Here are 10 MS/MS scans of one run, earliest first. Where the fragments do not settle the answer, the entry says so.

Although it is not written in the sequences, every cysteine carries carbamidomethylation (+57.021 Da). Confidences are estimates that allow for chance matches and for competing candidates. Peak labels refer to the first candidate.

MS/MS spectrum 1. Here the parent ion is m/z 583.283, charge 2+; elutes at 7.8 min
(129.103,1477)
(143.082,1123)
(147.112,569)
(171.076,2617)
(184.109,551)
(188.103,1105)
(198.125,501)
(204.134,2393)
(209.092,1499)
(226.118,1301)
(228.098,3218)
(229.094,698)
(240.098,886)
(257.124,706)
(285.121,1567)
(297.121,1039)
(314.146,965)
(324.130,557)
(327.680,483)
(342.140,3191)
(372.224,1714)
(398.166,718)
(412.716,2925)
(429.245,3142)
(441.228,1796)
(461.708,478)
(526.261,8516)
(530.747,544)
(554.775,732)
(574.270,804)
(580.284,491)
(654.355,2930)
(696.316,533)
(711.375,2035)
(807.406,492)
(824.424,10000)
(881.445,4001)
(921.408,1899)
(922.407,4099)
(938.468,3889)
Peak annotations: no assignments
Ranked matches: unidentified
Measured neutral mass: 1164.551 Da

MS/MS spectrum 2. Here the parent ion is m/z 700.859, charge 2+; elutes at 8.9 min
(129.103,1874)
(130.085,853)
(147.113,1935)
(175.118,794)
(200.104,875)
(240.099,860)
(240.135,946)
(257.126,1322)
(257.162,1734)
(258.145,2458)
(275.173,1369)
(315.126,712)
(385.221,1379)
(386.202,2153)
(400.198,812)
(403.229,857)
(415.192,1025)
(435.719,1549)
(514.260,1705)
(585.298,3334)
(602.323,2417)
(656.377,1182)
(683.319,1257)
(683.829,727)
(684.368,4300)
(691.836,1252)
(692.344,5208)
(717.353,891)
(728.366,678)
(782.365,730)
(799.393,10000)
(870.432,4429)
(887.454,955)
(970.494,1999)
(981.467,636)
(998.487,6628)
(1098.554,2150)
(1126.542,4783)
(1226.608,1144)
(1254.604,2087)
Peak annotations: no assignments
Ranked matches: unidentified
Measured neutral mass: 1399.703 Da

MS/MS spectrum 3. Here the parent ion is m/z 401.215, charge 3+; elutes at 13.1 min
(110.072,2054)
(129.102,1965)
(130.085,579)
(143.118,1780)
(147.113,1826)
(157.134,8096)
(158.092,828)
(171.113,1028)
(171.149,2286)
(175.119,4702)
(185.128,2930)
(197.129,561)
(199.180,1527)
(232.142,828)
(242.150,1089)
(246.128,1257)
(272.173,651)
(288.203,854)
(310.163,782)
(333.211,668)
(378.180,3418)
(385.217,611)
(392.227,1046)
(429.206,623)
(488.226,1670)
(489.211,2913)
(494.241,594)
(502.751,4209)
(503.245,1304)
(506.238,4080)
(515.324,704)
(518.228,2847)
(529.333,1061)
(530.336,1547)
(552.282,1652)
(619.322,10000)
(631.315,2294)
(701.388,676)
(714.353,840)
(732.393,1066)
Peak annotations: y1 175.119, y2 288.203, y1-NH3 158.092, b4 429.206
Ranked matches:
  QQTARDDVLR - 55%
Measured neutral mass: 1200.623 Da

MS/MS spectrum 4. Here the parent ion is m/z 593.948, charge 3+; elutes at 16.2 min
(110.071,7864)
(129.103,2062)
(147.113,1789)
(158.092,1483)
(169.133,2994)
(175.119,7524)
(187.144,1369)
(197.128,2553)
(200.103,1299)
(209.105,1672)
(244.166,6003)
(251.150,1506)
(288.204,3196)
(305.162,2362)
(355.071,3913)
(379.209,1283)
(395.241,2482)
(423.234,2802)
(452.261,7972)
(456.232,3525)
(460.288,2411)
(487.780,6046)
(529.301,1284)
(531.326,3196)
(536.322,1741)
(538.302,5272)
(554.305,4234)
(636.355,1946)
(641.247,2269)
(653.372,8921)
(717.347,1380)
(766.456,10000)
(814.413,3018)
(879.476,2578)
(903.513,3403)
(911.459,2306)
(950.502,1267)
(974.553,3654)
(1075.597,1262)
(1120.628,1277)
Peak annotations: no assignments
Ranked matches: unassigned
Measured neutral mass: 1778.822 Da

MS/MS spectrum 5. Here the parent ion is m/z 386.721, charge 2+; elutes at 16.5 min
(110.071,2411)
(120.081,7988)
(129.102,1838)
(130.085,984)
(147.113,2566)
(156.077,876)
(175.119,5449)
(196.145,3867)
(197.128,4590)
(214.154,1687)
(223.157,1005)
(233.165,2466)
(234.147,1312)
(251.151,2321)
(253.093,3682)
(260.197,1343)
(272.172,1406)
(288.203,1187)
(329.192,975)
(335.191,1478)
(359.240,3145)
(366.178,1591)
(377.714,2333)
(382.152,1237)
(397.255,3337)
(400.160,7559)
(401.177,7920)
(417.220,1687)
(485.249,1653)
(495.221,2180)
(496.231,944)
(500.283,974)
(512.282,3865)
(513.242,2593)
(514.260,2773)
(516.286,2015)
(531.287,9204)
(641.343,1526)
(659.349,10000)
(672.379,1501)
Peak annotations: y5 531.287, y1 175.119, y3 359.240, y5-NH3 514.260, prec-H2O(2+) 377.714, a2 214.154, y2 288.203
Ranked matches:
  QIGDALR - 70%
Measured neutral mass: 771.427 Da

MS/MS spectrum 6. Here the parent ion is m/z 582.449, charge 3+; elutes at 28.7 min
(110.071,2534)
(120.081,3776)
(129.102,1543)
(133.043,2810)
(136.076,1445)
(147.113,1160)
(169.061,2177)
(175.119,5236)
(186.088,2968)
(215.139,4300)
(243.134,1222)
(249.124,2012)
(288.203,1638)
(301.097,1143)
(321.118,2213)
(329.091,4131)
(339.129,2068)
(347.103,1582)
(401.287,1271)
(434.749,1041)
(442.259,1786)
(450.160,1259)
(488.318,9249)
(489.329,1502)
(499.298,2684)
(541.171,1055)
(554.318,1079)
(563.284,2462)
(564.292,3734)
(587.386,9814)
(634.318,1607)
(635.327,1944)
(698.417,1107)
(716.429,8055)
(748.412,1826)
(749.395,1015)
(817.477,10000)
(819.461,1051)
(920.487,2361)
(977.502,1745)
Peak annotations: no assignments
Ranked matches: no confident match
Measured neutral mass: 1744.325 Da
A peptide near this m/z would explain some peaks: EGCTEVSLLR, 2+, precursor 582.29. Ions: y1 175.119, y2 288.203, b3 347.103, y3 401.287, y4 488.318, y5 587.386, y6 716.429, y7 817.477, y8 977.502

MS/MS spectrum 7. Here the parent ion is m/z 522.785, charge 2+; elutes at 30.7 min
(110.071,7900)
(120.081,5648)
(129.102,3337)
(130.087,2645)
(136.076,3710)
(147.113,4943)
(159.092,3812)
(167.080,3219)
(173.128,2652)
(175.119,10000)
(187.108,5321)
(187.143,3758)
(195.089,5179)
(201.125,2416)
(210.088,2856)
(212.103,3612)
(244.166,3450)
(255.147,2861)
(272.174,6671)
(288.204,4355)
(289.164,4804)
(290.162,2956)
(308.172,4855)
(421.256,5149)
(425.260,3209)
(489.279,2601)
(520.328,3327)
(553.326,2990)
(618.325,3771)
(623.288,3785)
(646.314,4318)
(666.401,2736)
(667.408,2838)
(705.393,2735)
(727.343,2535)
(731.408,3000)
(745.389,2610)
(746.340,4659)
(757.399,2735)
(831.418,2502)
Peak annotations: y1 175.119, b2 187.108, y2 288.204, y6 646.314, y7 745.389
Ranked matches:
  VSLVGADDLR - 80%
Measured neutral mass: 1043.555 Da

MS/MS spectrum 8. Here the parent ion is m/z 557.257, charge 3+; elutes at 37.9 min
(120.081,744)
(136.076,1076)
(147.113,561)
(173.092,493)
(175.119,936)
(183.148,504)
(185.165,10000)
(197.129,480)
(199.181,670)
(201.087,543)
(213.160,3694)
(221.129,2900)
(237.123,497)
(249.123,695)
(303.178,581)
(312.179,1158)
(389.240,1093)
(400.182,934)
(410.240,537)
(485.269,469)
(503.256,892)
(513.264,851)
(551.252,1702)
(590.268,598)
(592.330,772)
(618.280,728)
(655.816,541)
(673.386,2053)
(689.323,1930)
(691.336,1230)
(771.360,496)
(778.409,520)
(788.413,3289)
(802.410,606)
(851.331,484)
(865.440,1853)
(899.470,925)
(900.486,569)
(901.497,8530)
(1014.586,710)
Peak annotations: no assignments
Ranked matches: not identified
Measured neutral mass: 1668.749 Da
A peptide near this m/z would explain some peaks: VILDGNILEK, 2+, precursor 557.33. Ions: y1 147.113, b2 213.160, y3 389.240, y6 673.386, y7 788.413, y8 901.497, y9 1014.586

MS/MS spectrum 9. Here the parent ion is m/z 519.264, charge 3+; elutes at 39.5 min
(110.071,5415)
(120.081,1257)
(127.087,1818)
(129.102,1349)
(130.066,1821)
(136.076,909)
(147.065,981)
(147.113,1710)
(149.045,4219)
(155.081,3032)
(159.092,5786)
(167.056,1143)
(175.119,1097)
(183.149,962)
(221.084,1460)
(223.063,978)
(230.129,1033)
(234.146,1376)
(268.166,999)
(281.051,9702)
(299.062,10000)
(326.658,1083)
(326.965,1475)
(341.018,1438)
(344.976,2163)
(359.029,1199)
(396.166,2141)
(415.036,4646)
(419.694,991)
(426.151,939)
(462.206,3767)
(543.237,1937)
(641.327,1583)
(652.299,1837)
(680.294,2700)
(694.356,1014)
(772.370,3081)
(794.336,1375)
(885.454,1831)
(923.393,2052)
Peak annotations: no assignments
Ranked matches: not identified
Measured neutral mass: 1554.770 Da

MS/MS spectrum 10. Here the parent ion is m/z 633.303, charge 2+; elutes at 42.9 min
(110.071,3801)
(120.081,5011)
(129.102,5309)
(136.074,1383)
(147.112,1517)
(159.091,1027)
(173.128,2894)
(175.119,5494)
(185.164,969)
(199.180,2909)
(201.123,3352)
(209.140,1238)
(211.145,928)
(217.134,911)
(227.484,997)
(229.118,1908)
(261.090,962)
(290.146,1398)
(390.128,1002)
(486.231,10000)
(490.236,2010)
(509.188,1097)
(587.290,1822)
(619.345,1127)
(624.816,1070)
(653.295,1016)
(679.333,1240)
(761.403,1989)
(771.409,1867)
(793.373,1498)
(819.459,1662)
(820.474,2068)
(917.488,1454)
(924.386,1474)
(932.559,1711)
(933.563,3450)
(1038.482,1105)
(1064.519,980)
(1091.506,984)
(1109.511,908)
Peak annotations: no assignments
Ranked matches: not identified
Measured neutral mass: 1264.591 Da

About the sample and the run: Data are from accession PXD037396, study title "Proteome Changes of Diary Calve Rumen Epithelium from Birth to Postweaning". In terms of species, the sample is from Bos taurus. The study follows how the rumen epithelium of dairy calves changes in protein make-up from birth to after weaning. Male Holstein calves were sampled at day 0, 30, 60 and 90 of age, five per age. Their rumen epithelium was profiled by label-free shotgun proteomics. Conditions of this sample: strain: Holstein; material: rumen epithelium. Digestion of the proteins employed trypsin. MS/MS on Q Exactive HF, fragmentation by HCD.